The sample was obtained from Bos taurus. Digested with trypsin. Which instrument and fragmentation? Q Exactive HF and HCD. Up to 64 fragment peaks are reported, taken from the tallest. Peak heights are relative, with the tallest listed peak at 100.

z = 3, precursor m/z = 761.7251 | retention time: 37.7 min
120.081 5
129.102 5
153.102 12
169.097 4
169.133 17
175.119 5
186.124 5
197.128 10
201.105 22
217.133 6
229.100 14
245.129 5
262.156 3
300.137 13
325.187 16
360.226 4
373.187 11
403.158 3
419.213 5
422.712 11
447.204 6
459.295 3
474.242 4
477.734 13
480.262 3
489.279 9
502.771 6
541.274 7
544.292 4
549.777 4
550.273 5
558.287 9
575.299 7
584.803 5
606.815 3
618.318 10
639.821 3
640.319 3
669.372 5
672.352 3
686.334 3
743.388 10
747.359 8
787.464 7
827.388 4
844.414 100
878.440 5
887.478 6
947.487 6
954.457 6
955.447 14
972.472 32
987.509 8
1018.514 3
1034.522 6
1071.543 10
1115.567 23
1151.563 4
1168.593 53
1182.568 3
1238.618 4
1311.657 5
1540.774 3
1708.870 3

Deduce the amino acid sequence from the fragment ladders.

Precursor m/z = 761.7251, charge = 3+, neutral mass = 2282.153 Da.

y-ion ladder, read starting at the C-terminus, from H2O plus a proton (19.018):
y1 175.119: +156.101 = R
y? 489.279: +314.160 = a gap that may be K + W (this step gives no order)
y? 618.318: +129.039 = E
y? 747.359: +129.041 = E
y? 844.414: +97.055 = P
y? 972.472: +128.058 = Q
y? 1071.543: +99.071 = V
y? 1168.593: +97.050 = P
y? 1540.774: +372.181 = an unassigned stretch
y? 1708.870: +168.096 = a gap that may be A + P (this step gives no order)
From the final y ion to the full peptide (MH+): 574.29 = an unassigned stretch

b ions: N-terminus first, starting mass one proton (1.007):
b2 229.100: +228.093 = a gap that may be D + L/I, or E + V, or M + P, or N + N (this step gives no order)
b3 300.137: +71.037 = A
b4 447.204: +147.067 = F
b5 575.299: +128.095 = K
b6 672.352: +97.053 = P
b7 743.388: +71.036 = A
b9 987.509: +244.121 = a gap that may be F + P, or L/I + M (this step gives no order)
b10 1115.567: +128.058 = Q

These steps get as far as <228.093>AFKPA<244.121>QPVQPEE<314.160>R, leaving the gaps open.

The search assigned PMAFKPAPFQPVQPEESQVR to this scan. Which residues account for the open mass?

228.093 = PM (calculated 228.093)
244.121 = PF (calculated 244.121)
314.160 = SQV (calculated 314.159)
Total: 2282.152 Da calculated, 2282.153 Da from the precursor.

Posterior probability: 99%
Peak identities: imm F 120.081, internal-PA 169.097, internal-PV-CO 169.133, y1 175.119, internal-PV 197.128, a2 201.105, internal-PF-CO 217.133, b2 229.100, internal-PF 245.129, b3 300.137, internal-QPV 325.187, internal-PFQ 373.187, a4 419.213, y7²⁺ 422.712, b4 447.204, y8-H2O²⁺ 477.734, y4 489.279, internal-PAPFQ 541.274, b10-NH3²⁺ 549.777, b10²⁺ 558.287, b5 575.299, y10²⁺ 584.803, b11²⁺ 606.815, y5 618.318, y11-H2O²⁺ 639.821, y11-NH3²⁺ 640.319, b6 672.352, b7 743.388, y6 747.359, y7-NH3 827.388, y7 844.414, y8-H2O 954.457, y8-NH3 955.447, y8 972.472, b9 987.509, y9 1071.543, b10 1115.567, y10-NH3 1151.563, y10 1168.593, y13 1540.774, y15 1708.870